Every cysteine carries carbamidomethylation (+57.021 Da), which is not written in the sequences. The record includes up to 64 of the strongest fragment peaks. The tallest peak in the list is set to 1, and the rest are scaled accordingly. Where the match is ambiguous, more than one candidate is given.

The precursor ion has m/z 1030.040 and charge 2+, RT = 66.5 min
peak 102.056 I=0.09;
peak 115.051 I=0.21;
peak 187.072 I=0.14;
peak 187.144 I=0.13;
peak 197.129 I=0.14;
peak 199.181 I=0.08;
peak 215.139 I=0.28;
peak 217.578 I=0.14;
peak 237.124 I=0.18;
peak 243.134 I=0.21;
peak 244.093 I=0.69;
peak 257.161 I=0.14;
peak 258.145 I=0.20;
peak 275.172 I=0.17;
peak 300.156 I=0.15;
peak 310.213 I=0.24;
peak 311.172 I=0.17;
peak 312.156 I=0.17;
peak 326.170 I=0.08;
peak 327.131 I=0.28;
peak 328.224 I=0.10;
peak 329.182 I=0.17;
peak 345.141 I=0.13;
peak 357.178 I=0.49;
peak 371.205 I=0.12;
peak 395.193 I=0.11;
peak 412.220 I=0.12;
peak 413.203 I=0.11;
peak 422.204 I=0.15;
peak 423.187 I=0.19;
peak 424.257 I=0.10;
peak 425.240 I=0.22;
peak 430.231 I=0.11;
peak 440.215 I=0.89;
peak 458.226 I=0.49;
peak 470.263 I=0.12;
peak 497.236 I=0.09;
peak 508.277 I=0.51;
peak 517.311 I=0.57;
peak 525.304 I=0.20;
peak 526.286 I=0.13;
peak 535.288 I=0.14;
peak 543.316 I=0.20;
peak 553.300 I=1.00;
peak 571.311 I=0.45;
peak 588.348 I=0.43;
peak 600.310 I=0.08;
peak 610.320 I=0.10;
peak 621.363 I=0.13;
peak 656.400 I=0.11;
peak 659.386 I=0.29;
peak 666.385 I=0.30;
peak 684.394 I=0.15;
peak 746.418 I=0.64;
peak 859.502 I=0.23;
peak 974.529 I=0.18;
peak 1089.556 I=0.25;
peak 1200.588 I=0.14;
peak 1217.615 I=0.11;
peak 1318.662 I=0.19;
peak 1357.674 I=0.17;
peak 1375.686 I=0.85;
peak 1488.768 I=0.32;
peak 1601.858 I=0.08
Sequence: GGELTLLGTQDDISAAK[GG]QK (very strong)
Calculated mass: 2058.0593 Da; Backbone bonds with an ion: 16 of 18; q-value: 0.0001; Taxon: Homo sapiens
Matched peaks: immonium E = 102.06, b(2) = 115.05, int GE = 187.07, int LT-CO = 187.14, int LT-H2O = 197.13, int LT = 215.14, int EL = 243.13, b(3) = 244.09, y(2)-H2O = 257.16, y(2)-NH3 = 258.15, y(2) = 275.17, int GEL = 300.16, int LTL-H2O = 310.21, int TQD-H2O = 327.13, int LTL = 328.22, a(4) = 329.18, int TQD = 345.14, b(4) = 357.18, int K[GG]Q = 371.21, a(5) = 430.23, b(5)-H2O = 440.22, b(5) = 458.23, y(3) = 517.31, a(6) = 543.32, b(6)-H2O = 553.30, b(6) = 571.31, y(4) = 588.35, y(10)-H2O++ = 600.31, a(7) = 656.40, y(5) = 659.39, b(7)-H2O = 666.39, b(7) = 684.39, y(6) = 746.42, y(7) = 859.50, y(8) = 974.53, y(9) = 1089.56, b(12) = 1200.59, y(10) = 1217.62, y(11) = 1318.66, y(12)-H2O = 1357.67, y(12) = 1375.69, y(13) = 1488.77, y(14) = 1601.86

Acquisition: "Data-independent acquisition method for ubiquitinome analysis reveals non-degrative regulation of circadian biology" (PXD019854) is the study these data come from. This one is from Homo sapiens. Protein cleavage by trypsin. The mass spectrometer used was Q Exactive, with HCD as the fragmentation method.